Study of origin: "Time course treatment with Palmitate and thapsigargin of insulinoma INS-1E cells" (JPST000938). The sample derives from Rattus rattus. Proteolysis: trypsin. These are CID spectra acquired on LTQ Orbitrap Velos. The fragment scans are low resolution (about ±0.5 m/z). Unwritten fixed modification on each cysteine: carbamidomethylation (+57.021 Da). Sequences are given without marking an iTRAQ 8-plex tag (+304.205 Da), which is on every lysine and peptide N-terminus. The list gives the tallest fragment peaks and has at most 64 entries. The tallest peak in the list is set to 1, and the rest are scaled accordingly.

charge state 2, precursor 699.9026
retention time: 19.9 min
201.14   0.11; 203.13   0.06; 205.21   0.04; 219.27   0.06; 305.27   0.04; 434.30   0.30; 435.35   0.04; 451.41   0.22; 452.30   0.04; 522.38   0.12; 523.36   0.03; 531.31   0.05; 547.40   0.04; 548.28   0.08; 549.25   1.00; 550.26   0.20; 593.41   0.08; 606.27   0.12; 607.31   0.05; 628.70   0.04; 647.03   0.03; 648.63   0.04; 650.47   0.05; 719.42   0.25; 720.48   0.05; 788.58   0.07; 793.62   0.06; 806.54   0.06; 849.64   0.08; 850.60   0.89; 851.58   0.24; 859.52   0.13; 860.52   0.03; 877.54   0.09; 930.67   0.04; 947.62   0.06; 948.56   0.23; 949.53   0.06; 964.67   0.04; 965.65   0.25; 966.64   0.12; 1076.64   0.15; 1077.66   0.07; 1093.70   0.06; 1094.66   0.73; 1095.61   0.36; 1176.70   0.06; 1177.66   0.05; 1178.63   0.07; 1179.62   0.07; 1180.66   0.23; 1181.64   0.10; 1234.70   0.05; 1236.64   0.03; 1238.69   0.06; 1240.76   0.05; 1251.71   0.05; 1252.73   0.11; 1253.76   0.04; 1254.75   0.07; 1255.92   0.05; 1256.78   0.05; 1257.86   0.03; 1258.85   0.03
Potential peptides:
1. EDGISAAK (almost certain, 99%)
Theoretical neutral mass: 1397.7976 Da | Precursor mass error: -4.9 ppm | Cleavages seen: 7 of 7 | Protein match: Guanine nucleotide-binding protein G(o) subunit alpha (Gnao1, P59215) | Observed mass: 1397.791 Da
Ions assigned:
549.25: b2
850.60: y6
434.30: b1
965.65: y7
719.42: b4
851.58: y6 isotope
948.56: b7
451.41: y1
550.26: b2 isotope
859.52: b6-H2O
966.64: y7 isotope
522.38: y2
606.27: b3
877.54: b6
593.41: y3
788.58: b5-H2O
806.54: b5
947.62: y7-H2O
793.62: y5
949.53: b7 isotope
720.48: b4 isotope
607.31: b3 isotope
531.31: b2-H2O
452.30: y1 isotope
435.35: b1 isotope
930.67: b7-H2O
860.52: b6-H2O isotope
523.36: y2 isotope